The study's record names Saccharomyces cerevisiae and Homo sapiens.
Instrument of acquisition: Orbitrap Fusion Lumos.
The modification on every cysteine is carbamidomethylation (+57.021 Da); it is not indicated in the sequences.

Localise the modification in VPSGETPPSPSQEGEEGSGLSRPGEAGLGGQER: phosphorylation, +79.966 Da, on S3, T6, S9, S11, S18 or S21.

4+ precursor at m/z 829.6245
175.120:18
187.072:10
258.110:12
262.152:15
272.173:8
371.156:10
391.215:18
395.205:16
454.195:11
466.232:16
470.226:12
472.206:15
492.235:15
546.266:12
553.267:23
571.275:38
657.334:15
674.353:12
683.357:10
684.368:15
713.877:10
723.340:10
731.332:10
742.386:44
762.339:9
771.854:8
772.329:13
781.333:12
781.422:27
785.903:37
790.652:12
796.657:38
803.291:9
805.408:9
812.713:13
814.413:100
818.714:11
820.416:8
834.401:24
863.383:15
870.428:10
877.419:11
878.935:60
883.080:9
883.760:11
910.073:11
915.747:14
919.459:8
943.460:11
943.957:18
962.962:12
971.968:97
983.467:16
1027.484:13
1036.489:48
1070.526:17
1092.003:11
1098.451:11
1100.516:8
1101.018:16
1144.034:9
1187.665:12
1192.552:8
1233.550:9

The position is S9, as in VPSGETPPS[Phospho]PSQEGEEGSGLSRPGEAGLGGQER. S9, not S11, is consistent with y23 2+ at 1144.034 and y24 2+ at 1192.552. Supporting ion data: b6 at 571.275 and y27 3+ at 915.747. Fit: S9, not T6. Putting the modification on S9 matches b5 at 470.226, b6 at 571.275 and y27 3+ at 915.747; putting it on S3 does not.

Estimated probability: 85%
Competing matches: VPSGET[Phospho]PPSPSQEGEEGSGLSRPGEAGLGGQER (prob. 10%)
Fragment matches (top candidate): 175.120 (y1 +R), 546.266 (y5), 1070.526 (y11), 657.334 (y13 2+ +SR), 713.877 (y14 2+ +L), 742.386 (y15 2+ +G), 785.903 (y16 2+ +S), 814.413 (y17 2+ +G), 878.935 (y18 2+ +E), 943.460 (y19 2+ +E), 971.968 (y20 2+ +G), 1036.489 (y21 2+ +E), 1100.516 (y22 2+ +Q), 1144.034 (y23 2+ +S), 1192.552 (y24 2+ +P), 915.747 (y27 3+ +PPS[Phospho]), 470.226 (b5), 571.275 (b6 +T), 805.408 (y17-H2O 2+), 870.428 (y18-NH3 2+), 962.962 (y20-H2O 2+), 1027.484 (y21-H2O 2+), 1092.003 (y22-NH3 2+), 553.267 (b6-H2O), 834.401 (b9-H3PO4), 1098.451 (b11-H2O), 187.072 (internal GE), 258.110 (internal QE), 371.156 (internal PSGE), 472.206 (internal PSGET), 943.957 (y19 2+ iso1), 1101.018 (y22 2+ iso1)